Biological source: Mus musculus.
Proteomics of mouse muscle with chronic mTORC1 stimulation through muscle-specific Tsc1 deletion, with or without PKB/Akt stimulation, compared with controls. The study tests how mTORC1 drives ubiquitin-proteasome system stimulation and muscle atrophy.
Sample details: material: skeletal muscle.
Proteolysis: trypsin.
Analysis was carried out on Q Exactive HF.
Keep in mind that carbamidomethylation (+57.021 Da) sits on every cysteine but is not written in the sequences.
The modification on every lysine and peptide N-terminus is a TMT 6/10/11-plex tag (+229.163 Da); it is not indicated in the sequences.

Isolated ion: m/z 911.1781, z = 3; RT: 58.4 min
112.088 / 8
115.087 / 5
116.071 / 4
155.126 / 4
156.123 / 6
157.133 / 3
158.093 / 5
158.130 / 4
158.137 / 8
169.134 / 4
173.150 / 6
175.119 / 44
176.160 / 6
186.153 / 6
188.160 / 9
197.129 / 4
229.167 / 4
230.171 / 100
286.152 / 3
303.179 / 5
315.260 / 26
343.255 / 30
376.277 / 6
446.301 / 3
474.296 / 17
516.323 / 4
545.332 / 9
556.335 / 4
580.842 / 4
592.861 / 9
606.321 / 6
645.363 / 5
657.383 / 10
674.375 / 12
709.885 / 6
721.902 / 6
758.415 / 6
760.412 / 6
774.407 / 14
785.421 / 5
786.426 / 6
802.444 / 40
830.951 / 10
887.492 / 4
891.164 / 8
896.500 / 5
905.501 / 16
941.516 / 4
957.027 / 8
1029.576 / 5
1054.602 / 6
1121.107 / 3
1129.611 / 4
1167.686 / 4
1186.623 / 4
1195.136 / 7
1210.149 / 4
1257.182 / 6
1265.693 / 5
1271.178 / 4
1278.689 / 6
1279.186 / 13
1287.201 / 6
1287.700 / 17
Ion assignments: 175.119 (y1 +R), 303.179 (y2 +Q), 606.321 (y5 +TTT), 802.444 (y7 +PV), 592.861 (y10++ +LLR), 657.383 (y11++ +E), 721.902 (y12++ +E), 786.426 (y13++ +E), 1029.576 (y15++ +KE), 1129.611 (y17++ +AE), 1195.136 (y18++ +M), 343.255 (b1 +I), 474.296 (b2 +M), 545.332 (b3 +A), 674.375 (b4 +E), 516.323 (b5++ +K), 580.842 (b6++ +E), 645.363 (b7++ +E), 709.885 (b8++ +E), 774.407 (b9++ +E), 830.951 (b10++ +L), 887.492 (b11++ +L), 158.093 (y1-NH3), 286.152 (y2-NH3), 785.421 (y7-NH3), 941.516 (y8-NH3), 1054.602 (y9-NH3), 1167.686 (y10-NH3), 1121.107 (y17-NH3++), 1186.623 (y18-NH3++), 957.027 (b12-NH3++), 315.260 (a1), 446.301 (a2), 905.501 (prec-NH3+++), 169.134 (int(PV-CO)), 197.129 (int(PV)), 112.088 (immonium R-NH3), 230.171 (tag ion)
Putative IDs:
  IMAEKEEEELLRPVTTTQR (confidence 99%)
Elemental formula: C112[13C]8H205N29[15N]2O38S | Calculated monoisotopic mass: 2730.4992 Da | Precursor error: +4.9 ppm | Backbone bonds with an ion: 15 of 18 | Organism: Mus musculus